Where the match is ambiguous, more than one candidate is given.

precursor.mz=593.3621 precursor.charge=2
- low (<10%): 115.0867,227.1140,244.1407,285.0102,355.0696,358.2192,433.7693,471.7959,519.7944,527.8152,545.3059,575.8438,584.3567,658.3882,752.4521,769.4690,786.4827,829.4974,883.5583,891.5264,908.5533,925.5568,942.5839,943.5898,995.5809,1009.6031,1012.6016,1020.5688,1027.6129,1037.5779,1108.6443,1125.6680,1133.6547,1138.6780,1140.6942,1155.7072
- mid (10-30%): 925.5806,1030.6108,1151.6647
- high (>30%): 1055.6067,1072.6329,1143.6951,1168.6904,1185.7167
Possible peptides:
1. SRRKLQREL (confidence 0.90)
PTMs: none | Formula: C49H92N20O14 | Calculated mass: 1184.7102 Da | Precursor mass error: -0.5 ppm | Intensity explained: 37% | Bond coverage: 6 of 8 | Neutral mass: 1184.710 Da
Fragment ions: y4 (545.31); y5 +L (658.39); y6 +K (786.48); y7 +R (942.58); y7^2+ (471.80); b2 +SR (244.14); b7 (925.58); b8^2+ +E (527.82); y7-NH3 (925.56); b2-NH3 (227.11); b6-NH3 (752.45); b7-NH3 (908.55); parent-H2O^2+ (584.36); parent (1185.72)

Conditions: The origin of the sample is Homo sapiens. A protease was not used on the sample before the peptides were measured. MS instrument: orbitrap.